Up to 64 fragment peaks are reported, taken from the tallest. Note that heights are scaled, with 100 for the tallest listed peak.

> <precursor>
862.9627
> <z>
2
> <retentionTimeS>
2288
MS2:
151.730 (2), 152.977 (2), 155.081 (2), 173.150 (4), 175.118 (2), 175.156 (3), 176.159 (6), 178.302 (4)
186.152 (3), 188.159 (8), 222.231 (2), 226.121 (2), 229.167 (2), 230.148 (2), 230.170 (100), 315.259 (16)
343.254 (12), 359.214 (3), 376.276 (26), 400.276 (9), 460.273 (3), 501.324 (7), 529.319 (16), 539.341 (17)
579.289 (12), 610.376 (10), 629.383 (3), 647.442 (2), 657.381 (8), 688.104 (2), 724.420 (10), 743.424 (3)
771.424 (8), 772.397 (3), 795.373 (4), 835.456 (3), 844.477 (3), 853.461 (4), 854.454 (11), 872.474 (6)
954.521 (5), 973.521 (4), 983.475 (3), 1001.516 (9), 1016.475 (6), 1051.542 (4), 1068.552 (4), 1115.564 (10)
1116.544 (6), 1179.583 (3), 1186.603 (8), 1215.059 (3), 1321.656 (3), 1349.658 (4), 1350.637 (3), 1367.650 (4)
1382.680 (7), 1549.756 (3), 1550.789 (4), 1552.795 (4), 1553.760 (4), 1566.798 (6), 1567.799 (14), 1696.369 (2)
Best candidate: [TMT6plex]-LGEQNTENAYK[TMT6plex] (prob. 99%)
Modifications: a TMT 6/10/11-plex tag on the N-terminus and a TMT 6/10/11-plex tag on K11
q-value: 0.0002
Protein match: Zinc finger protein s11-6 (Zfp617, Q9Z2X6)
Species: Mus musculus
Measured neutral mass: 1723.911 Da
Ion assignments:
230.170 → intact tag
315.259 → a1
343.254 → b1
376.276 → y1
400.276 → b2
501.324 → a3
529.319 → b3
539.341 → y2
610.376 → y3
629.383 → a4
657.381 → b4
724.420 → y4
743.424 → a5
771.424 → b5
835.456 → y5-H2O
844.477 → a6
853.461 → y5
854.454 → precursor-NH3++
872.474 → b6
954.521 → y6
973.521 → a7
1001.516 → b7
1051.542 → y7-NH3
1068.552 → y7
1115.564 → b8
1179.583 → y8-NH3
1186.603 → b9
1321.656 → a10
1349.658 → b10
1382.680 → y10

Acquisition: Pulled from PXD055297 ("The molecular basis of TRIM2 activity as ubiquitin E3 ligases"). Species in the dataset: Homo sapiens and Mus musculus. Experimental condition: method: TMT isobaric labelling, high pH reversed-phase fractionation, nanoLC-MS/MS DDA; fraction: fraction 10. Protein cleavage by trypsin. Fragmentation by HCD.